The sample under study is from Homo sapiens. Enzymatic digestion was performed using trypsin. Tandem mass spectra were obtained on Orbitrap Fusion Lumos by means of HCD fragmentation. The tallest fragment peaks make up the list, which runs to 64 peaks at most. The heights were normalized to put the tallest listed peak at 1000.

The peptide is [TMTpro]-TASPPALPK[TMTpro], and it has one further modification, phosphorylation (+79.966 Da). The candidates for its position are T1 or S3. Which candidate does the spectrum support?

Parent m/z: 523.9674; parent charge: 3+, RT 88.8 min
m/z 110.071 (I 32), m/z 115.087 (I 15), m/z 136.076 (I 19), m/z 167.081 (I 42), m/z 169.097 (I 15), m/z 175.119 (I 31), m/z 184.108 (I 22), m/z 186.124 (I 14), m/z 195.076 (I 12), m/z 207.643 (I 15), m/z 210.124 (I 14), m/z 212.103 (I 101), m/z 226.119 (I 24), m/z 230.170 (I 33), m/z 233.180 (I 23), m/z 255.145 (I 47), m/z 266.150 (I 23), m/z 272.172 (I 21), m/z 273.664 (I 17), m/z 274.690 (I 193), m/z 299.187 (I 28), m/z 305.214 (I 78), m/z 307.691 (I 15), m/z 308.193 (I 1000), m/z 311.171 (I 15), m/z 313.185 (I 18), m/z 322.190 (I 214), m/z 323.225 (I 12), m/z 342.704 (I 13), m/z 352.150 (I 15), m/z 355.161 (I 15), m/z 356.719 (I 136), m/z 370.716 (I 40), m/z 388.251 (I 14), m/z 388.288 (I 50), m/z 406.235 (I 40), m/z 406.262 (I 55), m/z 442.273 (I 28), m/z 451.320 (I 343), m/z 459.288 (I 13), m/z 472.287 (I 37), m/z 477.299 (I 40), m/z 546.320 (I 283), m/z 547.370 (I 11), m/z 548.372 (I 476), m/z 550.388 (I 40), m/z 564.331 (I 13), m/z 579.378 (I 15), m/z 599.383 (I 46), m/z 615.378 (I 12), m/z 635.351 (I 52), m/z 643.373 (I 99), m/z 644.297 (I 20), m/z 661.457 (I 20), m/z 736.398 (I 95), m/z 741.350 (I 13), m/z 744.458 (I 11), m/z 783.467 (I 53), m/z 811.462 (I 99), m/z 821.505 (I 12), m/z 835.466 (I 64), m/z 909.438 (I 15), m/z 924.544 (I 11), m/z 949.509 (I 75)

On the basis of b1 at 406.262 and b2 at 477.299, the site that fits is S3, not T1. Answer: S3 ([TMTpro]-TAS[Phospho]PPALPK[TMTpro]).

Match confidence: 0.99
Annotated peaks:
548.372 → y2
451.320 → y1
546.320 → b3-98
274.690 → y2^2
643.373 → b4-98
811.462 → b6-98
305.214 → whole tag
406.262 → b1
477.299 → b2
266.150 → PPA internal
661.457 → y3
644.297 → b3
909.438 → b6
459.288 → b2-18
741.350 → b4
924.544 → b7-98